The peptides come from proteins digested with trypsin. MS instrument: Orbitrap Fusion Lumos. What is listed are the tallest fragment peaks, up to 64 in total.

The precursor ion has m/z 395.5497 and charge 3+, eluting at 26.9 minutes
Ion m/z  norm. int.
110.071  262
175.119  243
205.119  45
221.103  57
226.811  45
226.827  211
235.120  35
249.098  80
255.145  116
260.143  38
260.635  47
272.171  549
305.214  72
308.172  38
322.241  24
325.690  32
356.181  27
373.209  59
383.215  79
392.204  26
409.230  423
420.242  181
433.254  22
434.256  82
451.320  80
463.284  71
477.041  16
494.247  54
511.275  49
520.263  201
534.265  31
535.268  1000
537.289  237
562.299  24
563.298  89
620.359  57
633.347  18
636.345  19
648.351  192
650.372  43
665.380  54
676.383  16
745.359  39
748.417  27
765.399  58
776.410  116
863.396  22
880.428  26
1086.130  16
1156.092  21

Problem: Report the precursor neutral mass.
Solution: That works out to 1183.627 Da: (m/z − 1.00728) × 3.

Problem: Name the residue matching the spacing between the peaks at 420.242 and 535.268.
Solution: gap=115.026; residue=aspartate (D); residue mass=115.027

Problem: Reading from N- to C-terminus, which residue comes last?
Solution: Arginine (R).

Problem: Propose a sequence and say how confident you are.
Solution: [TMTpro]-DDLQHPR
Match confidence: firm, 99%

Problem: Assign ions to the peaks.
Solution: 110.071 H immonium | 175.119 y1 | 205.119 y3++ | 235.120 int. HP | 255.145 y2-NH3 | 260.635 y4-NH3++ | 272.171 y2 | 305.214 whole tag | 325.690 y5++ | 392.204 y3-NH3 | 409.230 y3 | 420.242 b1 | 520.263 y4-NH3 | 535.268 b2 | 537.289 y4 | 620.359 a3 | 633.347 y5-NH3 | 648.351 b3 | 650.372 y5 | 748.417 a4 | 765.399 y6 | 776.410 b4

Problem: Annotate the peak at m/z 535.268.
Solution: m/z 535.268 is labelled b2, which refers to the first 2 residues (DD), charge 1+.

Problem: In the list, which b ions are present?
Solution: b1, b2, b3 and b4.

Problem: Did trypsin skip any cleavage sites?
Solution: No missed sites.

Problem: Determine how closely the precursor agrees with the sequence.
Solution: Compared with the calculated m/z (395.5496), the error amounts to +0.2 ppm.